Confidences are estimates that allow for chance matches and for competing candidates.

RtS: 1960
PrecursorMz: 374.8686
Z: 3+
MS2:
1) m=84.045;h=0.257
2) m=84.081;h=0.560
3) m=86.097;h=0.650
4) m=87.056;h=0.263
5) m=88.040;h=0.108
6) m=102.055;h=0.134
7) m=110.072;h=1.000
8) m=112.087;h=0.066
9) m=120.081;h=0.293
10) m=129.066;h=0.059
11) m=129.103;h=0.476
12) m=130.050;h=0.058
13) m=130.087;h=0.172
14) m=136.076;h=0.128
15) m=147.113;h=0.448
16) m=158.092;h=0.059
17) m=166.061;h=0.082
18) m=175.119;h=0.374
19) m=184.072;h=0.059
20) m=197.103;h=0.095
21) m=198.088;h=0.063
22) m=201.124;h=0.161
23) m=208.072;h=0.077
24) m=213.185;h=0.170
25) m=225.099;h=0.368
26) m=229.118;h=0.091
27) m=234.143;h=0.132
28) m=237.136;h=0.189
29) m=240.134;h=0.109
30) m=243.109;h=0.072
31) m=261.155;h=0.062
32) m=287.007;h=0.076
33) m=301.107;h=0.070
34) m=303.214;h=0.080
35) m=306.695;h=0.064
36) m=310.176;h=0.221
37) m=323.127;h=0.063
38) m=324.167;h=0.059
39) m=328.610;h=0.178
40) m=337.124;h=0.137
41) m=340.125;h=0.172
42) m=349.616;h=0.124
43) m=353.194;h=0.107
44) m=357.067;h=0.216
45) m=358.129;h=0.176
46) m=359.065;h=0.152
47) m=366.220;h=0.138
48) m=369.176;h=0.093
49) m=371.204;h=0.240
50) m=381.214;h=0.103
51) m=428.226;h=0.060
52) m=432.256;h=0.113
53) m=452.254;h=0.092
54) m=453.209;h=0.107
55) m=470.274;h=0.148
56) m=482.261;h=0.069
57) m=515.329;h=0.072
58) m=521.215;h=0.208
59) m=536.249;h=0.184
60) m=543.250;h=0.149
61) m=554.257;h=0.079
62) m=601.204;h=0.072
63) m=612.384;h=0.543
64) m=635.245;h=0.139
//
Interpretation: SHDITVVHSK
Est. probability: 0.50
Runners-up: SHDLTVVHSK (confidence 0.50)
The sequence fits with Ile and with Leu.
Peak identities for the leading candidate: immonium K-NH3 = 84.081 | immonium L/I = 86.097 | immonium D = 88.040 | immonium H = 110.072 | y1-H2O = 129.103 | y1-NH3 = 130.087 | y1 = 147.113 | a2 = 197.103 | b2 = 225.099 | y2 = 234.143 | internal VHS = 324.167 | b3 = 340.125 | y3-H2O = 353.194 | y3 = 371.204 | b4 = 453.209 | y4 = 470.274 | b5-H2O = 536.249 | b5 = 554.257

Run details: Taxonomy: Arabidopsis thaliana. Experimental condition: material: seedlings; time: 8 days growth, 6 h biotin labelling; medium: liquid medium; extract: streptavidin-purified biotinylated proteins, on-bead trypsin digest. For digestion, trypsin was used. Instrument for these spectra: Q Exactive Plus.